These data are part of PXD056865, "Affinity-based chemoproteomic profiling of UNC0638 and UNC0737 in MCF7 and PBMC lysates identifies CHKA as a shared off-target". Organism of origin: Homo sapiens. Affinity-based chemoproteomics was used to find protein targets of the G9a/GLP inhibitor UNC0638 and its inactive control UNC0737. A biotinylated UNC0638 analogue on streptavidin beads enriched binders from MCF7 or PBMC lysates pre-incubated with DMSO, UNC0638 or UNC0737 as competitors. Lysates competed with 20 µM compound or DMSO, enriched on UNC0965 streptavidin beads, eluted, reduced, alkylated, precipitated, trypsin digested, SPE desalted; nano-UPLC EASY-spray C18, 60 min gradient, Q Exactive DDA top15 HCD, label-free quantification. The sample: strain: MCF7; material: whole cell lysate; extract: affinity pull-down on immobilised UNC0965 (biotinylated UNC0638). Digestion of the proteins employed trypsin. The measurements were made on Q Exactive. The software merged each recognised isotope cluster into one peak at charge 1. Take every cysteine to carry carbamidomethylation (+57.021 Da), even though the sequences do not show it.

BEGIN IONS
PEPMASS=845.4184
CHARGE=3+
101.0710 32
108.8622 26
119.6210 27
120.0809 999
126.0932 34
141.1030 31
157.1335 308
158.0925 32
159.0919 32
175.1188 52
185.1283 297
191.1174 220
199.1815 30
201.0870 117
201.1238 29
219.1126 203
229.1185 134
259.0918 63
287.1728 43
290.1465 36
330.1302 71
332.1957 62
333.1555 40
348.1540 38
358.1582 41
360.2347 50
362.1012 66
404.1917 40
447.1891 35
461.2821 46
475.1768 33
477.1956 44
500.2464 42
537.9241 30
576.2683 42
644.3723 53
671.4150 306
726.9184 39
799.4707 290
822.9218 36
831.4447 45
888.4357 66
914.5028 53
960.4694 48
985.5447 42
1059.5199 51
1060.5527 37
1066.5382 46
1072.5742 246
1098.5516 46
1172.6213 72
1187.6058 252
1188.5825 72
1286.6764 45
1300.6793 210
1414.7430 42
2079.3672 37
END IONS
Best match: LAFAEEVMDDILDSADQPLTGRK, 0.99
PTMs: none
Formula: C109H176N28O39S
Theoretical neutral mass: 2533.2370 Da
Error: -1.4 ppm
Bond coverage: 11 of 22
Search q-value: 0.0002
From protein: DNA-directed RNA polymerase, mitochondrial (POLRMT, O00411)
Protein positions: 861-883
Measured neutral mass: 2533.233 Da
Residues whose order the peaks leave open: L1-A2, A4-I11, P18-L19, G21-K23
Ions assigned: 360.2347 y3+, 461.2821 y4+, 671.4150 y6+, 799.4707 y7+, 914.5028 y8+, 985.5447 y9+, 1072.5742 y10+, 1187.6058 y11+, 1300.6793 y12+, 185.1283 b2+, 332.1957 b3+, 157.1335 a2+, 191.1174 internal AF-CO, 201.0870 internal AE, 201.1238 internal EV-CO, 219.1126 internal AF, 229.1185 internal EV, 259.0918 internal EE, 330.1302 internal AEE, 348.1540 internal FAE, 358.1582 internal EEV, 362.1012 internal MDD, 477.1956 internal FAEE, 101.0710 immonium Q, 120.0809 immonium F